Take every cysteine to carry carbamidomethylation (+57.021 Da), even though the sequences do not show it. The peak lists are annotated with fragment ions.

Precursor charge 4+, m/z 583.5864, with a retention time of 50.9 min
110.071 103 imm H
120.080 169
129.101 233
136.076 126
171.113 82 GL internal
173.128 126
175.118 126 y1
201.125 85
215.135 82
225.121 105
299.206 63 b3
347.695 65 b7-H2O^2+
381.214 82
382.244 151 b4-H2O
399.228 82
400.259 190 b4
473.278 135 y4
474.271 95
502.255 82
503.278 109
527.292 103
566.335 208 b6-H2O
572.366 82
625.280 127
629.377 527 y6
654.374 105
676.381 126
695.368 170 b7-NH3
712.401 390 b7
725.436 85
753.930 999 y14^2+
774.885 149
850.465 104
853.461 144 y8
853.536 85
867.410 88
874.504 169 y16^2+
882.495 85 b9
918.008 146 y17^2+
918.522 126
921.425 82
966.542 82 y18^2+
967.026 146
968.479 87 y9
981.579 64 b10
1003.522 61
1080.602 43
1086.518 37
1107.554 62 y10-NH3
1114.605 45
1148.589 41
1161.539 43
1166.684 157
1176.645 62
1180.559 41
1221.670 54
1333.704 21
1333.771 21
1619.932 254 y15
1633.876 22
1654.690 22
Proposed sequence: KGLTPSQIGVILRDSHGVAQVR
Estimated confidence: 0.99
Molecular formula: C101H175N33O30 | Theoretical neutral mass: 2330.3183 Da

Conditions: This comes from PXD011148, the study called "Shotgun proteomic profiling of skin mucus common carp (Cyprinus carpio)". The sample originates from Cyprinus carpio. Conditions of this sample: material: skin mucus; treatment: Ichthyophthirius multifiliis exposure by cohabitation; time: 9 days post-exposure; group: exposed 9 days. The peptides result from digestion with trypsin. The instrument was TripleTOF 5600.